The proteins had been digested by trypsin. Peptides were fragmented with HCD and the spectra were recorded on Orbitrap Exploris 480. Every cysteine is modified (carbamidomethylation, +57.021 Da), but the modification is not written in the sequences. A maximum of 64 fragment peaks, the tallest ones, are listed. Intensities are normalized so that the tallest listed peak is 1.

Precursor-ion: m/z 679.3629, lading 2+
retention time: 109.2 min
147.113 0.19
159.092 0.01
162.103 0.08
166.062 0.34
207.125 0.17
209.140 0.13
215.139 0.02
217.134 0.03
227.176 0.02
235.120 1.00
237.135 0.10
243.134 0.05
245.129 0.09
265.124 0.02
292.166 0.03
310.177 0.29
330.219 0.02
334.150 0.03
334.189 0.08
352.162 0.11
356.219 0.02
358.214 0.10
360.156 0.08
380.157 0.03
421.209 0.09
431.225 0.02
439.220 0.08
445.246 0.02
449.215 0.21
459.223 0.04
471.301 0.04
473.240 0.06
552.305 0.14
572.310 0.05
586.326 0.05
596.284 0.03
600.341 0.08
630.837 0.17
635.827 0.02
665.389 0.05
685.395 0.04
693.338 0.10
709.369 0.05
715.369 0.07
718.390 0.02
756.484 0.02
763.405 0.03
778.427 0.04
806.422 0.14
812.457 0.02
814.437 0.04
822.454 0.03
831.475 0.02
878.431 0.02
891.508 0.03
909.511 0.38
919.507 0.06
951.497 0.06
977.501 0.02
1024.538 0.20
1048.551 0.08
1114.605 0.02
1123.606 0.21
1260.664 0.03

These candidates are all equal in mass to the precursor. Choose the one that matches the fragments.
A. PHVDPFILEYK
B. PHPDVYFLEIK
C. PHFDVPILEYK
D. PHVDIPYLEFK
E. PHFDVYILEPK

Select A (PHVDPFILEYK).

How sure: 0.99
What each peak is:
147.11  y1
207.13  a2
209.14  HV-CO internal
215.14  LE-CO internal
217.13  PF-CO internal
227.18  IL internal
235.12  b2
237.14  HV internal
243.13  LE internal
245.13  PF internal
292.17  y2-H2O
310.18  y2
334.19  b3
352.16  HVD internal
356.22  ILE internal
358.21  PFI internal
360.16  DPF internal
421.21  y3-H2O
439.22  y3
449.22  b4
459.22  VDPF internal
471.30  PFIL internal
473.24  DPFI internal
552.31  y4
600.34  PFILE internal
630.84  y10++
665.39  y5
693.34  b6
763.41  PFILEY internal
778.43  a7
806.42  b7
812.46  y6
891.51  y7-H2O
909.51  y7
919.51  b8
1024.54  y8
1048.55  b9
1123.61  y9
1260.66  y10